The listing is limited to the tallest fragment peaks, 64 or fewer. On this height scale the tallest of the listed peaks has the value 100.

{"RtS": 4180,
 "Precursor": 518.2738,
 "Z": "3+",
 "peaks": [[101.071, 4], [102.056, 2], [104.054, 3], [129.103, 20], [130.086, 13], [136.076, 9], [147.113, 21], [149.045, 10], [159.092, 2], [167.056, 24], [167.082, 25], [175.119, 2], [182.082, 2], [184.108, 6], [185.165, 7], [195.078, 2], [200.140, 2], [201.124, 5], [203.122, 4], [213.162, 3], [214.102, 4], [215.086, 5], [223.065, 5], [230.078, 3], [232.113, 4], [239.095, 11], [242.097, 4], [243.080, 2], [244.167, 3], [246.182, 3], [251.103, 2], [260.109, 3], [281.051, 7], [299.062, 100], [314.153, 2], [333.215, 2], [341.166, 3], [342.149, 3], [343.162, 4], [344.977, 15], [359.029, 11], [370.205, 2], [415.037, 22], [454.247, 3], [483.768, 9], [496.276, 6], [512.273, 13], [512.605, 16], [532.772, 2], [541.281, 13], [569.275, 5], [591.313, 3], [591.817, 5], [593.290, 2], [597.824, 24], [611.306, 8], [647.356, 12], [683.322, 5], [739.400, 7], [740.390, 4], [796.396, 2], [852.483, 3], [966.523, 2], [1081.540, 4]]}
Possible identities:
  QMVLDNLKDYSVK (firm)
Modifications: none
Molecular formula: C68H113N17O22S
Monoisotopic mass: 1551.7967 Da
Neutral mass: 1551.800 Da
Order not fixed by the main ion series: Q1-M2
Annotation:
- 101.071: a1
- 104.054: immonium M
- 129.103: y1-H2O
- 130.086: y1-NH3
- 136.076: immonium Y
- 147.113: y1
- 232.113: a2
- 242.097: b2-H2O
- 243.080: b2-NH3
- 246.182: y2
- 260.109: b2
- 333.215: y3
- 341.166: b3-H2O
- 342.149: b3-NH3
- 343.162: internal LDN
- 370.205: y6 2+
- 454.247: b4-H2O
- 483.768: y8 2+
- 496.276: y4
- 512.273: p-H2O 3+
- 512.605: p-NH3 3+
- 532.772: y9-NH3 2+
- 541.281: y9 2+
- 569.275: b5-H2O
- 593.290: y5-H2O
- 597.824: y10 2+
- 611.306: y5
- 647.356: y11 2+
- 683.322: b6-H2O
- 739.400: y6
- 796.396: b7-H2O
- 852.483: y7
- 966.523: y8
- 1081.540: y9

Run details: The sample was obtained from Marchantia polymorpha. Proteins were cut into peptides with trypsin. Precursors were fragmented using HCD; instrument: Q Exactive.